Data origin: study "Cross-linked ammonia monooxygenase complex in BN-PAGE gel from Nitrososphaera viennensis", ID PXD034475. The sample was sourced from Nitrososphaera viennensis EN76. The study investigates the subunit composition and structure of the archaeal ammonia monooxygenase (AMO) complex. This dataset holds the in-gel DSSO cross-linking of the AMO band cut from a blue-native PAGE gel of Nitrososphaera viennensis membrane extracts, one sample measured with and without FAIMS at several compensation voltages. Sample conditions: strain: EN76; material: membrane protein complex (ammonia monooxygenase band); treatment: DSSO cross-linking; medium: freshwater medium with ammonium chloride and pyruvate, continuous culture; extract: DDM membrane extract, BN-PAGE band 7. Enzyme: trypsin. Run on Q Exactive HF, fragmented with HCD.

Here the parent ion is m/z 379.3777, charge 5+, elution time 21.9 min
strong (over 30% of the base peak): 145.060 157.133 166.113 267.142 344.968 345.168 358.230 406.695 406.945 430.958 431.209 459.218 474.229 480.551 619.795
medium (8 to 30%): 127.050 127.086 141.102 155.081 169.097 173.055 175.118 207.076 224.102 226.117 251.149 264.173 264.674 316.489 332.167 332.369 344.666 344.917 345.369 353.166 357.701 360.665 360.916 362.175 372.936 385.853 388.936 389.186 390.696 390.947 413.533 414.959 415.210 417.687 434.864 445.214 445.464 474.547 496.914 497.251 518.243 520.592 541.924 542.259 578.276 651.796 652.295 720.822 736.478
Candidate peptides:
  DGPAIHM[+15.9949]AHLEGDSDRR (99%)
Modified residues: oxidation on M7
Chemical formula: C76H121N27O28S
Theoretical neutral mass: 1891.8595 Da
Share of listed intensity explained: 43%
Bonds covered: 13 of 16
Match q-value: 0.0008
From protein: Putative inosine-5'-monophosphate dehydrogenase (NVIE_023640, A0A060HJ75)
Residues: 233-249
Neutral mass: 1891.852 Da
Assignments:
480.55 → y12³⁺
267.14 → y4²⁺
166.11 → y2²⁺
344.97 → y15⁵⁺
474.23 → y8²⁺
345.17 → y15⁵⁺ 13C
145.06 → a2
619.80 → y11-CH4SO²⁺
578.28 → y10²⁺
417.69 → y7²⁺
175.12 → y1
542.26 → y14³⁺ 13C
541.92 → y14³⁺
173.06 → b2
353.17 → y6²⁺
434.86 → y11³⁺
518.24 → y13³⁺
652.30 → y11²⁺ 13C
345.37 → y15⁵⁺ 13C2
362.18 → y9³⁺
651.80 → y11²⁺
316.49 → y8³⁺
385.85 → y10³⁺
226.12 → internal GPA